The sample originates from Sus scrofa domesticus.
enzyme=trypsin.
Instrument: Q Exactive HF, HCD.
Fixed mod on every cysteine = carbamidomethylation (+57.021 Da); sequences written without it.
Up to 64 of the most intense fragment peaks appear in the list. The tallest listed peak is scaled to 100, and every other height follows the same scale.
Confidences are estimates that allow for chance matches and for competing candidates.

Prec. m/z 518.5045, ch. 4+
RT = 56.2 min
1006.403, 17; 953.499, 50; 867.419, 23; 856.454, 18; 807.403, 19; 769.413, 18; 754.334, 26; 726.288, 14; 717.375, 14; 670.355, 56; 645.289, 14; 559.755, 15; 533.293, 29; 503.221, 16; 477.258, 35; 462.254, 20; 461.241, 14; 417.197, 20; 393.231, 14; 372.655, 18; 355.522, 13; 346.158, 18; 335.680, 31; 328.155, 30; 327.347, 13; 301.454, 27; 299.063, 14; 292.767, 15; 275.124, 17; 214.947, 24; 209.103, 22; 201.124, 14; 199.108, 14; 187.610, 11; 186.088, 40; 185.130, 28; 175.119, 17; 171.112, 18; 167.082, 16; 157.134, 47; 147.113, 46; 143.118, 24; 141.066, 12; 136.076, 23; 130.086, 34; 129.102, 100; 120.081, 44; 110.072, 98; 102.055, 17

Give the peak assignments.
147.113 [y1 +K]; 462.254 [y4 +SLD]; 533.293 [y5 +A]; 670.355 [y6 +H]; 335.680 [y6²⁺]; 769.413 [y7 +V]; 856.454 [y8 +S]; 953.499 [y9 +P]; 477.258 [y9²⁺]; 185.130 [b2 +LA]; 393.231 [b4 +AH]; 559.755 [b10²⁺]; 129.102 [y1-H2O]; 130.086 [y1-NH3]; 157.134 [a2]; 201.124 [internal SL]; 209.103 [internal AH]; 275.124 [internal HH]; 417.197 [internal AAHH]; 110.072 [imm(H)]; 120.081 [imm(F)]

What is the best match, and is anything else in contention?
LAAHHPDDFNPSVHASLDK (almost certain)

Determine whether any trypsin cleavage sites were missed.
There are none.

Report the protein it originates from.
Hemoglobin subunit alpha (HBA, P01965), residues 109 to 127 (shared; other genes: 4).

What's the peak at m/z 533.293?
The signal at m/z 533.293 corresponds to y5, namely the last 5 residues (ASLDK), charge 1+.